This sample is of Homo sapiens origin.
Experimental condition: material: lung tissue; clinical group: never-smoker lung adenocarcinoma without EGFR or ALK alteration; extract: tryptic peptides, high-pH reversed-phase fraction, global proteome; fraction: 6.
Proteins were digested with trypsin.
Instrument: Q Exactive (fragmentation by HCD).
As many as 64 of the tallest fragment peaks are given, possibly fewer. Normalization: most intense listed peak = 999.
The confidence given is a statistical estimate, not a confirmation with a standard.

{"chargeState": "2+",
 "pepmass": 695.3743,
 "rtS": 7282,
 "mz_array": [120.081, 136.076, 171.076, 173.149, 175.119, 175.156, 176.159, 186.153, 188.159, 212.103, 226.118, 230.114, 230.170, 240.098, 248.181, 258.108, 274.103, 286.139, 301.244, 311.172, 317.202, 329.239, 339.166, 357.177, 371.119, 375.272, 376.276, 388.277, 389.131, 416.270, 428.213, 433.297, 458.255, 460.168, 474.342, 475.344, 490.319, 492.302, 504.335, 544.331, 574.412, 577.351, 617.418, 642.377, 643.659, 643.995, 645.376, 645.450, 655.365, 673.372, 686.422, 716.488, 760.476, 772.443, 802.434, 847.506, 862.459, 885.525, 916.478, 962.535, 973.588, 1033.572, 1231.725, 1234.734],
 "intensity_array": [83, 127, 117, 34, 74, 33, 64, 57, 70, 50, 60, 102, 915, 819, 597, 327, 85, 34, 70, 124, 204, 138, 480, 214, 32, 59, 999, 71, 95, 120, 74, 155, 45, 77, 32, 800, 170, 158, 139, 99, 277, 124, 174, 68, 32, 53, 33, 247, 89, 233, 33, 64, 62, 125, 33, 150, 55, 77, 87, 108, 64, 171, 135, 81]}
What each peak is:
171.08  b2
230.11  a3
230.17  tag ion
240.10  b3-H2O
258.11  b3
274.10  internal ADS
286.14  internal VAD
339.17  b4-H2O
357.18  b4
376.28  y1
389.13  internal ADSD
428.21  b5
475.34  y2
574.41  y3
645.45  y4
760.48  y5
847.51  y6
962.54  y7
1033.57  y8
Putative peptide: (+42.01)-AGSVADSDAVVK(+229.16)
Confidence in the match: firm, 99%
Modifications: acetylation on the N-terminus and a TMT 6/10/11-plex tag on K12
Chemical formula: C56[13C]4H101N14[15N]O22
Calculated monoisotopic mass: 1388.7350 Da
Mass error: -0.7 ppm
Intensity explained: 57%
Backbone bonds with an ion: 10 of 11
Protein: Galectin-related protein (LGALSL, Q3ZCW2)
Taxon: Homo sapiens
Precursor neutral mass: 1388.734 Da
Further peaks fit a co-eluting peptide: (+229.16)-SVQEVLQK(+229.16) [z=2] - b2 416.27, y2 504.34, b3 544.33, y3 617.42, b4 673.37, y4 716.49, b5 772.44, b6 885.53, y6 973.59